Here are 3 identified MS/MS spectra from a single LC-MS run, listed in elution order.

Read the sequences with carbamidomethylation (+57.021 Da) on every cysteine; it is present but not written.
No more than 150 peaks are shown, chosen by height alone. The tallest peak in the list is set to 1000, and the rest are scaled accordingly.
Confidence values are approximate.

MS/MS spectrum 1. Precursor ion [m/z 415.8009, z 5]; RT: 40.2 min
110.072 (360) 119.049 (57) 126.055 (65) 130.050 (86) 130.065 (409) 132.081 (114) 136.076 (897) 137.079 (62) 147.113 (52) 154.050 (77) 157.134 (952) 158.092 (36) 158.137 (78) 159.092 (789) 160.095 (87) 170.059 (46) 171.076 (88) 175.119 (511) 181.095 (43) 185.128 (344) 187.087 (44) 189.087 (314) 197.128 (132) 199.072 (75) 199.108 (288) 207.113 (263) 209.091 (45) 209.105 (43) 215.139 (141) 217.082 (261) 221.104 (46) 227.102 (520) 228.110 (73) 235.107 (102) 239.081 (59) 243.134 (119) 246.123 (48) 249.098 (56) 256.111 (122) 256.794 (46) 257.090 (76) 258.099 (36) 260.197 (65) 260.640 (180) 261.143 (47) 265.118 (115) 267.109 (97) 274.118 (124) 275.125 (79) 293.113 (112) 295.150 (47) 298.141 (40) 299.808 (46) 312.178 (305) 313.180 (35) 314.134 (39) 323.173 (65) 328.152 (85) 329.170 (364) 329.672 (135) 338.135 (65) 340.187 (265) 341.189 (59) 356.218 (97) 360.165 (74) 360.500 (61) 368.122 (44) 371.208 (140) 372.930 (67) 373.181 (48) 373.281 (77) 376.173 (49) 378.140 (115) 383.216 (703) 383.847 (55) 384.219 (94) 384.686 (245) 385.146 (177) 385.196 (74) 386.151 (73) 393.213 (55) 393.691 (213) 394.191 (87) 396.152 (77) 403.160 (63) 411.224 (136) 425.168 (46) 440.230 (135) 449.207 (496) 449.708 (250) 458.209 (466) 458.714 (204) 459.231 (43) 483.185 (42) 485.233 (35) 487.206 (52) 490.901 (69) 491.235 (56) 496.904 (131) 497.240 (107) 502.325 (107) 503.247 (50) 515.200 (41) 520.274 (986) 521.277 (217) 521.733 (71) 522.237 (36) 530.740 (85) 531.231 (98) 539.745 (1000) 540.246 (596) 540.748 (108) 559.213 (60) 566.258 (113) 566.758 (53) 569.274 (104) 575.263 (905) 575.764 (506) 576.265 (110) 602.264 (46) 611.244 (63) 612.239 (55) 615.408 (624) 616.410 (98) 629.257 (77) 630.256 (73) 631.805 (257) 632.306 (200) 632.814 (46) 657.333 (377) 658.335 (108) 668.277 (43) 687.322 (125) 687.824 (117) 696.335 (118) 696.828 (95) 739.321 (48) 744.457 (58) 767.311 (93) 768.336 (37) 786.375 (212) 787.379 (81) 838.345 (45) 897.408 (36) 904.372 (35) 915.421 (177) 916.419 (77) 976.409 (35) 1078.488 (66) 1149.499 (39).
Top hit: AIWSQ[Deamidated]PELAYEEHHAHR
Chance of being right: 98%
PTMs: deamidation on Q5; Elemental formula: C93H131N27O28; Error: +1.2 ppm; Share of listed intensity explained: 79%; Stretches of unproven order: A1-I2, S4-Q5, P6-E7
Annotated peaks: [(110.072, "immonium H"), (136.076, "immonium Y"), (137.079, "immonium Y isotope"), (157.134, "a2"), (158.092, "y1-NH3"), (158.137, "a2 isotope"), (159.092, "immonium W"), (160.095, "immonium W isotope"), (175.119, "y1"), (185.128, "b2"), (189.087, "internal SQ[Deamidated]-CO"), (199.072, "internal SQ[Deamidated]-H2O"), (199.108, "internal Q[Deamidated]P-CO"), (207.113, "internal AY-CO"), (209.105, "internal HA"), (215.139, "internal EL-CO"), (217.082, "internal SQ[Deamidated]"), (227.102, "internal Q[Deamidated]P"), (235.107, "internal AY"), (243.134, "internal EL"), (246.123, "internal WS-CO"), (249.098, "internal EH-H2O"), (260.640, "y4 2+"), (261.143, "y4 2+ isotope"), (265.118, "internal YE-CO"), (267.109, "internal EH"), (274.118, "internal WS"), (275.125, "internal HH"), (293.113, "internal YE"), (295.150, "y2-NH3"), (312.178, "y2"), (313.180, "y2 isotope"), (314.134, "internal SQ[Deamidated]P"), (329.170, "y5 2+"), (329.672, "y5 2+ isotope"), (340.187, "internal PEL"), (341.189, "internal PEL isotope"), (360.165, "y8 3+"), (360.500, "y8 3+ isotope"), (371.208, "b3"), (378.140, "internal EEH-H2O"), (383.216, "y3"), (383.847, "y9 3+"), (384.219, "y3 isotope"), (384.686, "y6-H2O 2+"), (393.691, "y6 2+"), (394.191, "y6 2+ isotope"), (396.152, "internal EEH"), (403.160, "internal WSQ[Deamidated]"), (411.224, "internal PELA"), (440.230, "b4-H2O"), (449.207, "y7-H2O 2+"), (449.708, "y7-H2O 2+ isotope"), (458.209, "y7 2+"), (458.714, "y7 2+ isotope"), (496.904, "y12 3+"), (497.240, "y12 3+ isotope"), (503.247, "y4-NH3"), (520.274, "y4"), (521.277, "y4 isotope"), (530.740, "y8-H2O 2+"), (531.231, "y8-NH3 2+"), (539.745, "y8 2+"), (540.246, "y8 2+ isotope"), (540.748, "y8 2+ 2nd isotope"), (559.213, "internal YEEH"), (566.258, "y9-H2O 2+"), (566.758, "y9-H2O 2+ isotope"), (569.274, "b5-H2O"), (575.263, "y9 2+"), (575.764, "y9 2+ isotope"), (576.265, "y9 2+ 2nd isotope"), (631.805, "y10 2+"), (632.306, "y10 2+ isotope"), (632.814, "y10 2+ 2nd isotope"), (657.333, "y5"), (658.335, "y5 isotope"), (687.322, "y11-H2O 2+"), (687.824, "y11-H2O 2+ isotope"), (786.375, "y6"), (787.379, "y6 isotope"), (897.408, "y7-H2O"), (915.421, "y7"), (916.419, "y7 isotope"), (1078.488, "y8")]

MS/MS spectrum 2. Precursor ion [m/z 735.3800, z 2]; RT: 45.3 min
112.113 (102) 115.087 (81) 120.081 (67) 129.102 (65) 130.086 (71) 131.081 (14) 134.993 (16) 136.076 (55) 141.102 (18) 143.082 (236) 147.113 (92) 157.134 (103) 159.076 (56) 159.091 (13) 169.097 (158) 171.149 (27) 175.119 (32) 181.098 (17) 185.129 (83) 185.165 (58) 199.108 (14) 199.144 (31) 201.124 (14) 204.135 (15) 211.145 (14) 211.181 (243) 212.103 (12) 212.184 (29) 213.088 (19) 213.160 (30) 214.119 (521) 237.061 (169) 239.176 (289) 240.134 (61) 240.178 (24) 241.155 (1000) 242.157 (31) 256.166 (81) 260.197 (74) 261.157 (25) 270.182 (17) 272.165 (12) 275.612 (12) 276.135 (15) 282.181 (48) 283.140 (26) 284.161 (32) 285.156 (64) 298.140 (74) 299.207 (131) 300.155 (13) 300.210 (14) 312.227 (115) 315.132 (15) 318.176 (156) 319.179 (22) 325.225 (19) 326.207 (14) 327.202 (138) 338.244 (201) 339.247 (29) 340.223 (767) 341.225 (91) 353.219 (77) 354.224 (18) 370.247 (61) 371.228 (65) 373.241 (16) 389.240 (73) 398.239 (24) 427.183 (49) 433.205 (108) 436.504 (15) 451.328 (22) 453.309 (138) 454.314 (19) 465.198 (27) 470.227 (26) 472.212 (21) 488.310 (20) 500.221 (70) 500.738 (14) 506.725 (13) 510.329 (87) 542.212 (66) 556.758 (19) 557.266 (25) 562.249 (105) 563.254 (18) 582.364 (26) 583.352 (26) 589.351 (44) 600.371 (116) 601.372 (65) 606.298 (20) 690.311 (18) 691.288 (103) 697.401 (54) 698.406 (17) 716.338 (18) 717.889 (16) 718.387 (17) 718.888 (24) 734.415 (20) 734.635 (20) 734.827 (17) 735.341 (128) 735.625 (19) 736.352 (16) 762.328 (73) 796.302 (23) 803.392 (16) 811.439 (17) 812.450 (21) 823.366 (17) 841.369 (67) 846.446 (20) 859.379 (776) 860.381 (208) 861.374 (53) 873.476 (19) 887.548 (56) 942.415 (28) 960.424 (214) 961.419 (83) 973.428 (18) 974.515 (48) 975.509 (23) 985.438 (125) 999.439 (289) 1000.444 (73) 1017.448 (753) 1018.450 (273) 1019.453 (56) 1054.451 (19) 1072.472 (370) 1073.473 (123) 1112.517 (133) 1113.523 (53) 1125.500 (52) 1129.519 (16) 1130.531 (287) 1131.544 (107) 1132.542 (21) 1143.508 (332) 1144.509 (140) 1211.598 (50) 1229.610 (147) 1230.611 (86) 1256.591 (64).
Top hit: [Acetyl]-VVVLGTPAEEDGGGK
Chance of being right: 99%
PTMs: acetylation on the N-terminus; Elemental formula: C63H104N16O24; Error: +3.1 ppm; Share of listed intensity explained: 56%; Stretches of unproven order: V1-V2
Annotated peaks: [(129.102, "y1-H2O"), (130.086, "y1-NH3"), (131.081, "internal GT-CO"), (141.102, "internal PA-CO"), (147.113, "y1"), (159.076, "internal GT"), (169.097, "internal PA"), (171.149, "internal VV-CO"), (181.098, "internal TP-H2O"), (199.108, "internal TP"), (199.144, "internal VV"), (204.135, "y2"), (213.160, "a2"), (241.155, "b2"), (242.157, "b2 isotope"), (261.157, "y3"), (270.182, "internal VLG"), (298.140, "internal PAE"), (312.227, "a3"), (318.176, "y4"), (319.179, "y4 isotope"), (340.223, "b3"), (341.225, "b3 isotope"), (371.228, "internal VLGT"), (427.183, "internal PAEE"), (433.205, "y5"), (453.309, "b4"), (454.314, "b4 isotope"), (500.221, "y11-H2O 2+"), (510.329, "b5"), (542.212, "internal PAEED"), (556.758, "y12-H2O 2+"), (562.249, "y6"), (563.254, "y6 isotope"), (606.298, "y13-H2O 2+"), (691.288, "y7"), (762.328, "y8"), (841.369, "y9-H2O"), (859.379, "y9"), (860.381, "y9 isotope"), (942.415, "y10-H2O"), (960.424, "y10"), (999.439, "y11-H2O"), (1000.444, "y11-H2O isotope"), (1017.448, "y11"), (1018.450, "y11 isotope"), (1019.453, "y11 2nd isotope"), (1112.517, "y12-H2O"), (1113.523, "y12-H2O isotope"), (1130.531, "y12"), (1131.544, "y12 isotope"), (1132.542, "y12 2nd isotope"), (1211.598, "y13-H2O"), (1229.610, "y13"), (1230.611, "y13 isotope")]

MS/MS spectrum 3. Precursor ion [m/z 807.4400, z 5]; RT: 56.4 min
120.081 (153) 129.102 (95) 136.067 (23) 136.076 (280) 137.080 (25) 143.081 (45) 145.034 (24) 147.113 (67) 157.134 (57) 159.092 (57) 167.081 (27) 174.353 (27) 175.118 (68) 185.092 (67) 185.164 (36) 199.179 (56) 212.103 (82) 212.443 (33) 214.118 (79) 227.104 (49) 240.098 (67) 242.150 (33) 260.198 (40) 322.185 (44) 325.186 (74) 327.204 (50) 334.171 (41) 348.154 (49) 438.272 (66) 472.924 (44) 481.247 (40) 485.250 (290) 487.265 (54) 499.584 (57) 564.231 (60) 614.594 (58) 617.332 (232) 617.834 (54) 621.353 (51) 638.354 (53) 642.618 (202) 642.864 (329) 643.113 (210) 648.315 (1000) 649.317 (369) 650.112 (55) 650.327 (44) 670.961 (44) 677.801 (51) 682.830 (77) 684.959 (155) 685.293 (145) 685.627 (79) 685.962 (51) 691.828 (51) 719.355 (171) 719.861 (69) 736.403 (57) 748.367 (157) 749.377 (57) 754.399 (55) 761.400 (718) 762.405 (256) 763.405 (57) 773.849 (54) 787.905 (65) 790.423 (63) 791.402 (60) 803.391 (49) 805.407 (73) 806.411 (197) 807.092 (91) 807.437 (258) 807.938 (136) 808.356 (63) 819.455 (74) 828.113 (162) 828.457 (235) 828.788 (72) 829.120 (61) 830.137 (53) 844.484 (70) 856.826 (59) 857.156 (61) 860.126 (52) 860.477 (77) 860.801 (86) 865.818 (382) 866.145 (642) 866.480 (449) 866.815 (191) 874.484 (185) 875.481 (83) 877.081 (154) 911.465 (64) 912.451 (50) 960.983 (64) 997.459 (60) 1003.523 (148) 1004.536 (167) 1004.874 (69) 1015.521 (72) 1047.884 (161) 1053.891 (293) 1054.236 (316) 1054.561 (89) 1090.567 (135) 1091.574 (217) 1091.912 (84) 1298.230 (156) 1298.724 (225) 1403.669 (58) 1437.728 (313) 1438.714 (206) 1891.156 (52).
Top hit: QQMKPTWRVHGIIKNGGVKPNIIPSYSELIYYFR
Chance of being right: 90%
PTMs: none; Elemental formula: C188H290N50O47S; Error: +1.9 ppm; Share of listed intensity explained: 41%; Stretches of unproven order: Q1-I23, P24-Y26
Annotated peaks: [(120.081, "immonium F"), (136.076, "immonium Y"), (137.080, "immonium Y isotope"), (159.092, "immonium W"), (167.081, "internal PS-H2O"), (175.118, "y1"), (185.092, "internal PS"), (212.103, "internal PN"), (214.118, "internal GGV"), (240.098, "b2-NH3"), (322.185, "y2"), (325.186, "internal PNI"), (327.204, "internal KPT"), (348.154, "internal PSY"), (438.272, "internal PNII"), (485.250, "y3"), (564.231, "internal PSYSE"), (648.315, "y4"), (649.317, "y4 isotope"), (719.355, "y11 2+"), (719.861, "y11 2+ isotope"), (761.400, "y5"), (762.405, "y5 isotope"), (763.405, "y5 2nd isotope"), (807.437, "prec 5+"), (874.484, "y6"), (875.481, "y6 isotope"), (1003.523, "y7"), (1053.891, "b28 3+"), (1090.567, "y8"), (1091.574, "b29 3+"), (1091.912, "b29 3+ isotope"), (1437.728, "y11")]

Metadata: The material is from Homo sapiens. The protease here was trypsin. Fragmented using HCD.